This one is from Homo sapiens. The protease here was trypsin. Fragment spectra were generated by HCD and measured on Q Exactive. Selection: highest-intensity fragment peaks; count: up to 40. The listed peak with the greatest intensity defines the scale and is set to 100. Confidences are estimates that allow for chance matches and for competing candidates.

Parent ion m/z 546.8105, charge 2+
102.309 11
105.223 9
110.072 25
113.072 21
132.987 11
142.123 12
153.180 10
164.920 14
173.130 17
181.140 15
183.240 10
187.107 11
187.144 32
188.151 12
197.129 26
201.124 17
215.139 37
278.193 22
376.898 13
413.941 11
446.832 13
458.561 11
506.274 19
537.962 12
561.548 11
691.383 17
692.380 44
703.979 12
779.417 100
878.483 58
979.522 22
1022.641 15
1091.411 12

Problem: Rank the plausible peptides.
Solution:
* LTVSSVNNPR[Label:13C(6)] [99%]

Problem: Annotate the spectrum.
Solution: 181.140 = y1, 278.193 = y2, 506.274 = y4, 692.380 = y6, 779.417 = y7, 878.483 = y8, 979.522 = y9, 215.139 = b2, 197.129 = b2-H2O, 187.144 = a2, 173.130 = internal TV-CO, 187.107 = internal VS, 201.124 = internal TV

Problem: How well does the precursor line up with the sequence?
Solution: Theoretical m/z 546.8088; mass error +3.1 ppm.